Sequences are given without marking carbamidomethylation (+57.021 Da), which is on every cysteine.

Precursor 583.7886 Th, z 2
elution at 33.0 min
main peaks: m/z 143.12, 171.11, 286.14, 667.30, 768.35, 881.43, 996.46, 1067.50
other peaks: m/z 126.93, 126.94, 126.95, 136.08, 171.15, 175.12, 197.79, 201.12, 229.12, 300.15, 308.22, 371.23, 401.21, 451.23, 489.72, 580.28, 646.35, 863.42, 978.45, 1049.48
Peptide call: VAN[Deamidated]LTSEFER (prob. 0.99)
Mods: deamidation on N3
Molecular formula: C50H79N13O19
Monoisotopic mass: 1165.5615 Da
Error: +1.0 ppm
Share of listed intensity explained: 93%
Bonds covered: 9 of 9
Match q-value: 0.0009
Order taken from the database: none
What each peak is: a2 (143.12), b2 (171.11), y1 (175.12), int. N[Deamidated]L-CO (201.12), int. N[Deamidated]L (229.12), b3 (286.14), int. AN[Deamidated]L (300.15), y3 (451.23), y8-H2O++ (489.72), y4 (580.28), y5 (667.30), y6 (768.35), b8 (863.42), y7 (881.43), y8-H2O (978.45), y8 (996.46), y9-H2O (1049.48), y9 (1067.50)

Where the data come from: Enzyme used for proteolysis: trypsin. Peptide fragmentation: HCD.